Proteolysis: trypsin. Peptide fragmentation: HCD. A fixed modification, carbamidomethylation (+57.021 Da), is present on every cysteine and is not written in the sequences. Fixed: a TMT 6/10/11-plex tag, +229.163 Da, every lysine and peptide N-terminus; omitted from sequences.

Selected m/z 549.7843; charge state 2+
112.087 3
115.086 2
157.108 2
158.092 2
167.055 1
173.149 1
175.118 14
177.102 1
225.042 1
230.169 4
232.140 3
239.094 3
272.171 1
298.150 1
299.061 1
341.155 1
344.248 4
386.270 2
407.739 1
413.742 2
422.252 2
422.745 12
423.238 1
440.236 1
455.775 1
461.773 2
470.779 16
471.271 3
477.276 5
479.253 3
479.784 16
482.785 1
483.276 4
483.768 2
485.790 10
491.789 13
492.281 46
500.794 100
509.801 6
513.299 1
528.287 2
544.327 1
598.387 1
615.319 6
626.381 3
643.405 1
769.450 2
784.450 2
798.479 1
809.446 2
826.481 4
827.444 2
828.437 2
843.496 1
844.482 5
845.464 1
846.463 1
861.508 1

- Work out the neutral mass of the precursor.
  A neutral mass of 1097.554 Da follows from (m/z − 1.00728) × 2.

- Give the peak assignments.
  175.118 [y1+ +R], 232.140 [y2+ +G], 386.270 [b1+ +R], 643.405 [b4+ +SGL], 157.108 [y1-H2O+], 158.092 [y1-NH3+], 471.271 [y5-H3PO4+], 528.287 [y6-H3PO4+], 615.319 [y7-H3PO4+], 513.299 [b3-NH3+], 626.381 [b4-NH3+], 769.450 [b6-H3PO4+], 826.481 [b7-H3PO4+], 413.742 [b7-H3PO4++], 500.794 [precursor-H3PO4++], 112.087 [imm R-NH3], 230.169 [whole tag]

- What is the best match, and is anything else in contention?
  RSGLGS[Phospho]GR
Conf.: 0.99

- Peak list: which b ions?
  b1 and b4.

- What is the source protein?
  Uncharacterized protein (CHLRE_12g531800v5, A8IVW2), residues 6 to 13.

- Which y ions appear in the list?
  y1 and y2.

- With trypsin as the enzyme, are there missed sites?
  It contains 1, located after R1.